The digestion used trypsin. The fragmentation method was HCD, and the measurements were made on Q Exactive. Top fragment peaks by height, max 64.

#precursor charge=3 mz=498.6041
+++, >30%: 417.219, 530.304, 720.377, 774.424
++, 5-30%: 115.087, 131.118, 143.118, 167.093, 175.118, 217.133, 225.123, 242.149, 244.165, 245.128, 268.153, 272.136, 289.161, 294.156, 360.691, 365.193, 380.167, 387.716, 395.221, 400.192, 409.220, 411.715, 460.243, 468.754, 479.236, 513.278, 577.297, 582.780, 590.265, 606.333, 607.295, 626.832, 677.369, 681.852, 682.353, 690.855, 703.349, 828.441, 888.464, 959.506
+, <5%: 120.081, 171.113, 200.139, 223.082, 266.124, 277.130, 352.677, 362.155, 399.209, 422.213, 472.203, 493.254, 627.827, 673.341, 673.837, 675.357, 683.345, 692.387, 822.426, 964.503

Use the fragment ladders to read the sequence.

The neutral mass of the precursor (m/z 498.6041, 3+) is 1492.790 Da.

y series, reading in from the C-terminus, initial value water plus a proton (19.018):
y1 175.118: +156.100 = R
y2 289.161: +114.043 = N
y3 417.219: +128.058 = Q
y4 530.304: +113.085 = L/I
y5 677.369: +147.065 = F
y6 774.424: +97.055 = P
y7 888.464: +114.040 = N
y8 959.506: +71.042 = A
Beyond the last y ion, up to the whole peptide (MH+): 534.29 = an unassigned stretch

b series, N-terminal residue first, counted from a proton (1.007):
b2 242.149: +241.142 = possibly L/I + Q
b(n) 606.333: +364.184 = an unassigned stretch
b(n) 720.377: +114.044 = N
b(n) 964.503: +244.126 = possibly F + P, or L/I + M

Across the two ladders, b 242.149 to the complement of y 959.506: 293.15 = possibly H + R

The steps fix {241.142}{293.15}ANPFLQNR, where a mass stands for residues that they leave open. I and L are not distinguished.

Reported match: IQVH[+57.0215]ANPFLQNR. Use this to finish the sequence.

241.142: IQ, 241.143 by calculation
293.15: VH[+57.0215], 293.149 by calculation
Whole peptide: calculated 1492.790 Da, measured 1492.790.

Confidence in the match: 90%
Explained peaks: 120.081 = imm(F), 175.118 = y1+, 217.133 = int. PF-CO, 225.123 = b2-NH3+, 242.149 = b2+, 245.128 = int. PF, 266.124 = int. H[+57.0215]A, 268.153 = b4++, 272.136 = y2-NH3+, 289.161 = y2+, 294.156 = int. VH[+57.0215], 360.691 = b6++, 365.193 = int. VH[+57.0215]A, 380.167 = int. H[+57.0215]AN, 387.716 = y6++, 399.209 = y3-H2O+, 400.192 = y3-NH3+, 409.220 = b7++, 417.219 = y3+, 422.213 = int. QVH[+57.0215], 479.236 = int. VH[+57.0215]AN, 493.254 = int. QVH[+57.0215]A, 513.278 = y4-NH3+, 530.304 = y4+, 577.297 = y9++, 606.333 = b5+, 626.832 = y10++, 677.369 = y5+, 682.353 = y11-NH3++, 690.855 = y11++, 692.387 = a6+, 703.349 = b6-NH3+, 720.377 = b6+, 774.424 = y6+, 888.464 = y7+, 959.506 = y8+, 964.503 = b8+